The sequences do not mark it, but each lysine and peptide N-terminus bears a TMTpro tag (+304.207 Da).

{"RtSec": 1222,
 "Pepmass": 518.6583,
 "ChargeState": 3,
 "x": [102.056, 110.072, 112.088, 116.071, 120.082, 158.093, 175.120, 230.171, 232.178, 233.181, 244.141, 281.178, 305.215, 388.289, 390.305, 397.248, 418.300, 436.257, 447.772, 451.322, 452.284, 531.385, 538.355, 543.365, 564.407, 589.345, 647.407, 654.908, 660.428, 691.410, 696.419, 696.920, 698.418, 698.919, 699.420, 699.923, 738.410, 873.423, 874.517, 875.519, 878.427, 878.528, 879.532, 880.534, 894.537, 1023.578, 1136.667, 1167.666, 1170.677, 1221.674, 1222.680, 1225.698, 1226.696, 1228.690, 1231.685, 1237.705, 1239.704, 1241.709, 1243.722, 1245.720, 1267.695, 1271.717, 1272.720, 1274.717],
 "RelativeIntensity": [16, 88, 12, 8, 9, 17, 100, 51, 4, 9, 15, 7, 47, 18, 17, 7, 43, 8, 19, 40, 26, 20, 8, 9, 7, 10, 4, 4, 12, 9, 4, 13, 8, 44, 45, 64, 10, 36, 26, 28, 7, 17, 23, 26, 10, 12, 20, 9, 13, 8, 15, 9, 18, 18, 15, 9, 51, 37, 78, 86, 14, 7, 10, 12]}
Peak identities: [(175.12, "y1"), (894.54, "y5"), (447.77, "y5^2+"), (1023.58, "y6"), (1136.67, "y7"), (418.30, "b1"), (531.39, "b2"), (660.43, "b3"), (654.91, "b6^2+"), (158.09, "y1-NH3"), (390.31, "a1"), (102.06, "immonium E"), (112.09, "immonium R-NH3"), (305.22, "whole tag")]
Matches: {"LLESEKAR": "secure"}
Modifications: only the fixed ones
Intensity explained: 24%
Cleavages seen: 5 of 7
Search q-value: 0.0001
From protein: 3-ketoacyl-CoA thiolase A, peroxisomal (Acaa1a, Q921H8)
Position in protein: 168-175
Taxon: Mus musculus
Order not shown by the fragments: S4-K6

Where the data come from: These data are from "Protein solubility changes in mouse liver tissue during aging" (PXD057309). The sample under study is from Mus musculus. Sample conditions: run type: fraction series; material: liver; fraction: 48. Digested with trypsin. The mass spectrometer used was Orbitrap Exploris 480, with HCD as the fragmentation method.